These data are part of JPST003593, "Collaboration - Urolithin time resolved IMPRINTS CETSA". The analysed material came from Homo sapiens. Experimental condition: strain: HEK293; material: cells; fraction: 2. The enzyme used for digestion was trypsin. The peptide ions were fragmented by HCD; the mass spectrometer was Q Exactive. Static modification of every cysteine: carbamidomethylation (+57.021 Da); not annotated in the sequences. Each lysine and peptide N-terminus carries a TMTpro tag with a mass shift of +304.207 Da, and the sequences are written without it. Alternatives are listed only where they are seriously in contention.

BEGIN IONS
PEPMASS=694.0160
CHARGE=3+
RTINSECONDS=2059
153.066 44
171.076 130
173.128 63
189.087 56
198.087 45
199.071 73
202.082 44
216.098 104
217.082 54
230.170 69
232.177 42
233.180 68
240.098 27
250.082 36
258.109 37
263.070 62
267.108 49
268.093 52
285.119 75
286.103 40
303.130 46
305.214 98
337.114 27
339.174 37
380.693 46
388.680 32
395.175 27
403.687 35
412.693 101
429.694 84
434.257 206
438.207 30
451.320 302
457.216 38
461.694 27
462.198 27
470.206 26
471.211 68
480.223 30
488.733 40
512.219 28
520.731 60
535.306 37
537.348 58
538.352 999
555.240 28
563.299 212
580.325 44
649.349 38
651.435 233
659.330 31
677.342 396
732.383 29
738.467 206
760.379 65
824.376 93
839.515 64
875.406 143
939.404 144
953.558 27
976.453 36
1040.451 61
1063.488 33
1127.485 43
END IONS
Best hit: EENM(+15.99)DTSNTSISK, 99%
Theoretical neutral mass: 2079.0287 Da | Mass error: -1.2 ppm | Explained intensity: 74% | Bond coverage: 12 of 12 | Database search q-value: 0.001 | Neutral mass: 2079.026 Da | Residues the ladder does not order: none
Fragment matches: y2 538.35; b3 677.34; y1 451.32; y3 651.44; b2 563.30; b1 434.26; y4 738.47; b5 939.40; b5-CH4SO 875.41; TS-H2O internal 171.08; NT internal 216.10; cleaved tag 305.21; b4 824.38; TSN-H2O internal 285.12; DT-H2O internal 199.07; b4-CH4SO 760.38; y5 839.52; M(+15.99)D internal 263.07; b6 1040.45; TS internal 189.09; DT internal 217.08; TSN internal 303.13; NT-H2O internal 198.09; SN internal 202.08; b7 1127.49; a3 649.35; a2 535.31; b6-CH4SO 976.45; b7-CH4SO 1063.49; b3-H2O 659.33; y6 953.56